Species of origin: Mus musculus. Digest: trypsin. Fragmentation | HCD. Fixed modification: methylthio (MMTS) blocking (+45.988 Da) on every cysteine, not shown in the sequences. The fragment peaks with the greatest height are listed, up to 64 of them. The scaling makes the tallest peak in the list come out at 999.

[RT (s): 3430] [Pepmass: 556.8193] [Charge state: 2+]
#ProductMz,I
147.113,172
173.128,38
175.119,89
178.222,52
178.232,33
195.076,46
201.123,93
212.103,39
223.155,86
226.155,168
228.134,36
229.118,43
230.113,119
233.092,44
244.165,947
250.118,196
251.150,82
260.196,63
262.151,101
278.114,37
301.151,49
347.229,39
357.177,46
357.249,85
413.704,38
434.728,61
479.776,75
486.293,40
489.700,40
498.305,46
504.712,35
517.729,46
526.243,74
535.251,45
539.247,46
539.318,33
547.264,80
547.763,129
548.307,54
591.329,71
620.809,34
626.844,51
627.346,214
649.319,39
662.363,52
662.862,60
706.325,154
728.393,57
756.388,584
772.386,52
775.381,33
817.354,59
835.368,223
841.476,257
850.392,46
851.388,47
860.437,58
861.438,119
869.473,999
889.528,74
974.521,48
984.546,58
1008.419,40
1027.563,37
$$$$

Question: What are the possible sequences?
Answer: RLVEEELPK [99%]

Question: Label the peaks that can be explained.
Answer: y1 = 147.11 | y2 = 244.17 | y3 = 357.25 | y4 = 486.29 | b4 = 498.31 | b5 = 627.35 | b6 = 756.39 | b7 = 869.47 | y2-18 = 226.16 | a6 = 728.39 | a7 = 841.48 | precursor-17^2 = 548.31 | internal VE-28 = 201.12 | internal VE = 229.12

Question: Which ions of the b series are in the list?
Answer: b4, b5, b6 and b7.

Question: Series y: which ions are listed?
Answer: y1, y2, y3 and y4.

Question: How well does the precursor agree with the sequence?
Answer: By calculation the m/z is 556.8191, which means an error of +0.3 ppm.